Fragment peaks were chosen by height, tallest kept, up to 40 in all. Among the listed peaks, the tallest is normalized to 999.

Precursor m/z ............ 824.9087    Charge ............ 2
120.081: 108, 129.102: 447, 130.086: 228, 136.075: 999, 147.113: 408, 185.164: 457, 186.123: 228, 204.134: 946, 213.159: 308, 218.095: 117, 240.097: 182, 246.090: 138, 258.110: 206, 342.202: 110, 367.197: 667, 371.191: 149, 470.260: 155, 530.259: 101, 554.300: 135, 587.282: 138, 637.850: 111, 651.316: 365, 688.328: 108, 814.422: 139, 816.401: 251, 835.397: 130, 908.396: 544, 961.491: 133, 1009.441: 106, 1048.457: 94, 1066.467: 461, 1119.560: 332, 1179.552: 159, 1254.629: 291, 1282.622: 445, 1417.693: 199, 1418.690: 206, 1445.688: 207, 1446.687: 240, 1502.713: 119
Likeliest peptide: NMEVRAIFTGYYGK [firm]
Chemical formula: C75H113N19O21S
Bonds covered: 9 of 13
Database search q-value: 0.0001
Species: Homo sapiens
Residues the ladder does not order: N1-M2, V4-I7
Peak identities: y1 at 147.113 | y2 at 204.134 | y3 at 367.197 | y4 at 530.259 | y5 at 587.282 | y6 at 688.328 | y7 at 835.397 | y11(2+) at 637.850 | b2 at 246.090 | b7 at 814.422 | b8 at 961.491 | b10 at 1119.560 | b11 at 1282.622 | b12 at 1445.688 | b13 at 1502.713 | y1-H2O at 129.102 | y1-NH3 at 130.086 | y2-H2O at 186.123 | a2 at 218.095 | a11 at 1254.629 | a12 at 1417.693 | parent-NH3(2+) at 816.401 | imm. F at 120.081 | imm. Y at 136.075 | a12 13C at 1418.690 | b12 13C at 1446.687

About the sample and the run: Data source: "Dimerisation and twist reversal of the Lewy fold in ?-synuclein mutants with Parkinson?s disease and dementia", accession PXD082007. Organism(s): Homo sapiens. Sample conditions: material: brain; extract: sarkosyl-insoluble fraction; method: label-free LC-MS/MS, Q Exactive Plus. The proteins underwent trypsin digestion. Fragmentation was done with HCD.